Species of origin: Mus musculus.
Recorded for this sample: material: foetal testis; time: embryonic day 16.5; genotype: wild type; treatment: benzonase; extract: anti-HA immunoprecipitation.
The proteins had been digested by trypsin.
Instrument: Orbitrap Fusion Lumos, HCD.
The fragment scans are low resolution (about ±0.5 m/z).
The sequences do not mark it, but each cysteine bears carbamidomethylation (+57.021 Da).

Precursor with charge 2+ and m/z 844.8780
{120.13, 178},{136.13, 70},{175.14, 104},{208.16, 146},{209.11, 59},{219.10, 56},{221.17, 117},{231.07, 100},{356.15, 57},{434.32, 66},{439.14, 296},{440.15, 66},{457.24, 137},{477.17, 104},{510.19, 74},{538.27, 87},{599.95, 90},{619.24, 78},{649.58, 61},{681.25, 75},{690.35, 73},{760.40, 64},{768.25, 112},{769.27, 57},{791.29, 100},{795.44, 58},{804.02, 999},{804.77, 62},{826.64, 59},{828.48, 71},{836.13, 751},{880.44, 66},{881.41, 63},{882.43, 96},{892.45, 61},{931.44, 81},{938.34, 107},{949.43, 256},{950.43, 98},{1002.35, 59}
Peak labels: precursor-H2O++ = 836.13; immonium F = 120.13; b2-H2O = 208.16; b4-NH3 = 457.24; y7 = 768.25; y4 = 477.17; y1 = 175.14; y6 = 681.25; y9 = 1002.35; b3-NH3 = 356.15; y7 isotope = 769.27
Peptide call: QPFTVNSM(ox)SGFGMNR, 90%
Mods: oxidation on M8 | Elemental formula: C71H109N21O23S2 | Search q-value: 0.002 | Precursor neutral mass: 1687.741 Da | Residues whose order the peaks leave open: Q1-N6, S7-M8, G10-F11, G12-N14